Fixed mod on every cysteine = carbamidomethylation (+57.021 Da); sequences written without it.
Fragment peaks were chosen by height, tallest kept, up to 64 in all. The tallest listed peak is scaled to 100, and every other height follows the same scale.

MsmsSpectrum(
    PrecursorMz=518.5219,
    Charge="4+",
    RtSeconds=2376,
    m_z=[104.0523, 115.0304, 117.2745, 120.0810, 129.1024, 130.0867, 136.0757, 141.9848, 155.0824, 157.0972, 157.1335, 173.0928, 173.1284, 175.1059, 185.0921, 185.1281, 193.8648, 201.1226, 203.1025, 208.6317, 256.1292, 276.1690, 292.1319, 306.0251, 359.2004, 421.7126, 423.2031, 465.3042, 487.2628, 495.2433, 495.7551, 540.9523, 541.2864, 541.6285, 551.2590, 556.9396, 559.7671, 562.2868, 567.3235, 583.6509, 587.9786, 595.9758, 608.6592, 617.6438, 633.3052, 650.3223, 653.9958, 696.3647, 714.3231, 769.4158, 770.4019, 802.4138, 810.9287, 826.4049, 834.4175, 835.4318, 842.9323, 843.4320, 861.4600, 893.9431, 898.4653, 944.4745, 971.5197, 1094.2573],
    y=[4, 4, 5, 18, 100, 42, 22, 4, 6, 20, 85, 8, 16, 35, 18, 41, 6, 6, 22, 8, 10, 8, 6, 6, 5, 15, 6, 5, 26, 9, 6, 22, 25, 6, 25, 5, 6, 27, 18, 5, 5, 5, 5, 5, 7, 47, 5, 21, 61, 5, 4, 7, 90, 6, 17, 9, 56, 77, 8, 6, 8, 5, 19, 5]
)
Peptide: LATTPVRVDEFKYQM(+15.99)TR
Reliability: 99%
Elemental formula: C91H147N25O28S | Mass error: +0.8 ppm | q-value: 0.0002
Assignments:
104.0523 → immonium M
120.0810 → immonium F
136.0757 → immonium Y
157.1335 → a2
185.1281 → b2
203.1025 → y3-H2O++
276.1690 → y2
359.2004 → y3-CH4SO
421.7126 → y6++
423.2031 → y3
487.2628 → y4-CH4SO
495.2433 → y7++
551.2590 → y4
559.7671 → y8++
562.2868 → y13+++
567.3235 → int. PVRVD
595.9758 → y14+++
650.3223 → y5-CH4SO
696.3647 → int. PVRVDE
714.3231 → y5
810.9287 → y13-CH4SO++
834.4175 → y13-NH3++
842.9323 → y13++
843.4320 → y13++ iso1
898.4653 → b15++

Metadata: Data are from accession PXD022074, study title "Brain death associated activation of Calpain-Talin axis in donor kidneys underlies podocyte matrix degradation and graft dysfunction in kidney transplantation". The sample originates from Homo sapiens. Sample details: run type: fraction series; material: kidney cortex biopsy, pooled; fraction: gel slice 08. Digestion of the proteins employed trypsin. MS/MS acquired on Q Exactive HF.